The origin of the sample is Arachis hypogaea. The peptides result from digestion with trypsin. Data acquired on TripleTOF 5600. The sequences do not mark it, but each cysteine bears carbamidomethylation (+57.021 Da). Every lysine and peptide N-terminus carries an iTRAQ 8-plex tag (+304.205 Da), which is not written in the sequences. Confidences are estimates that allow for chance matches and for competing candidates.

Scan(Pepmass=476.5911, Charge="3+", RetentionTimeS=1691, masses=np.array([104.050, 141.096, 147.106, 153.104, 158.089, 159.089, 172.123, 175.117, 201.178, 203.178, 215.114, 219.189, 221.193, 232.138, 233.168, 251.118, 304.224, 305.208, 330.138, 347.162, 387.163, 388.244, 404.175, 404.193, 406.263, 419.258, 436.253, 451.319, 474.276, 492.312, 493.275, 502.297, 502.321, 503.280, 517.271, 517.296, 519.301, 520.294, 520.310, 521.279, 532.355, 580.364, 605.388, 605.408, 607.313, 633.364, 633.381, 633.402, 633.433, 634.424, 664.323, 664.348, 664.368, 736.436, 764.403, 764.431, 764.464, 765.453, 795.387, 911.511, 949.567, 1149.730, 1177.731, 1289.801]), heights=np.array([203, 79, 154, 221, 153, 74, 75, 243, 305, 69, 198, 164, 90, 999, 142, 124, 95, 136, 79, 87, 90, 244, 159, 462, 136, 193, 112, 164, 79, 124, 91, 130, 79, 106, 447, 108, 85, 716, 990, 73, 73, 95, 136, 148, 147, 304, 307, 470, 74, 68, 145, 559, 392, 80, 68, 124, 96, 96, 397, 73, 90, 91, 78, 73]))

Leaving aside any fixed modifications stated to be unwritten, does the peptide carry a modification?
No, nothing to report.

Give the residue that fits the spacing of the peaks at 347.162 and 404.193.
It works out to 57.031, which fits glycine (G) (residue mass 57.021).

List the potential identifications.
TNIMFLGDGR
Estimated probability: 90%
Lower-ranked matches: TNIMFIGDGR (10%)
The sequence fits with Ile and with Leu.

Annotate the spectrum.
232.138	y2
520.310	b2
664.348	y6
404.193	y4
517.271	y5
795.387	y7
633.381	b3
175.117	y1
104.050	M immonium
215.114	y2-17
158.089	y1-17
406.263	b1
605.388	a3
502.297	b2-18
492.312	a2
764.431	b4
503.280	b2-17
387.163	y4-17
347.162	y3
736.436	a4
330.138	y3-17
911.511	b5

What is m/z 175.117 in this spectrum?
That peak, m/z 175.117, is y1: the last residue (R), charge 1+.

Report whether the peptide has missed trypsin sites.
None present.

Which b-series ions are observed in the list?
b1, b2, b3, b4 and b5.